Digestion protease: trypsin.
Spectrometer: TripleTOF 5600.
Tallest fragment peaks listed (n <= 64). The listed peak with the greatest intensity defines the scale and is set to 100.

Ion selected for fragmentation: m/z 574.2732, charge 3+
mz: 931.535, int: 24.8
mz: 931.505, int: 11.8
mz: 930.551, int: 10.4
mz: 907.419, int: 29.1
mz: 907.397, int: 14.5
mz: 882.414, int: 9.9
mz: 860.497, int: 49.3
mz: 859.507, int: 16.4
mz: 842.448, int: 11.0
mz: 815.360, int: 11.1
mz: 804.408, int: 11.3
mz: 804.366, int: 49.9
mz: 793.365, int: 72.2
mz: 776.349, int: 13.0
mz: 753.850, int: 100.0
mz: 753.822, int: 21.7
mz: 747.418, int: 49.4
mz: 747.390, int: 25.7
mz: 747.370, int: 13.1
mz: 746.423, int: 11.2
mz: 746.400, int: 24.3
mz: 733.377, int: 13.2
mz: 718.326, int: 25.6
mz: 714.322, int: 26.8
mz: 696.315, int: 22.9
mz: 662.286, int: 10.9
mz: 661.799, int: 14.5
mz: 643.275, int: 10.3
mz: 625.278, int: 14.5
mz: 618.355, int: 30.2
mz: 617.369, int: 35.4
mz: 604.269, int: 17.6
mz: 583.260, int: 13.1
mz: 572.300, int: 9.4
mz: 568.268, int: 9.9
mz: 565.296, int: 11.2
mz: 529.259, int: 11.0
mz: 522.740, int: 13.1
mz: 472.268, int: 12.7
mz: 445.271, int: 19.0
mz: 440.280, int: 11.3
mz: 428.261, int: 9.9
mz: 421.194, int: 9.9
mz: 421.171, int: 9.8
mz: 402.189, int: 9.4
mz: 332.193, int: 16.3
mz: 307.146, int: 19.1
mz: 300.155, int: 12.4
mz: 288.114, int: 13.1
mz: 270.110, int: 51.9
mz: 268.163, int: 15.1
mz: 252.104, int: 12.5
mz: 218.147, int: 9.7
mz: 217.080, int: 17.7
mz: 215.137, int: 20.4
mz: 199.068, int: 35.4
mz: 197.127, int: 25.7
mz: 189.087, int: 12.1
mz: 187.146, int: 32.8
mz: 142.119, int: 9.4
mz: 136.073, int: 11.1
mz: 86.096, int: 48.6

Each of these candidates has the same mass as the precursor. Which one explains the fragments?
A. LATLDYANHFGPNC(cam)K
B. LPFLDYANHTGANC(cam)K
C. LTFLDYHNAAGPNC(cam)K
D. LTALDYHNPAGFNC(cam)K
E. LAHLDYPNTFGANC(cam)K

Candidate D.

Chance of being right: 99%
Ion assignments: 753.85 [y13 2+]; 793.37 [y7]; 804.37 [y14 2+]; 86.10 [immonium L/I]; 187.15 [a2]; 907.42 [y8]; 197.13 [b2-H2O]; 718.33 [y12 2+]; 696.32 [y6]; 215.14 [b2]; 307.15 [y2]; 604.27 [y10 2+]; 268.16 [b3-H2O]; 625.28 [y5]; 522.74 [y9 2+]; 776.35 [y7-NH3]; 300.16 [int ALD]; 136.07 [immonium Y]; 421.19 [y3]; 568.27 [parent-H2O 3+]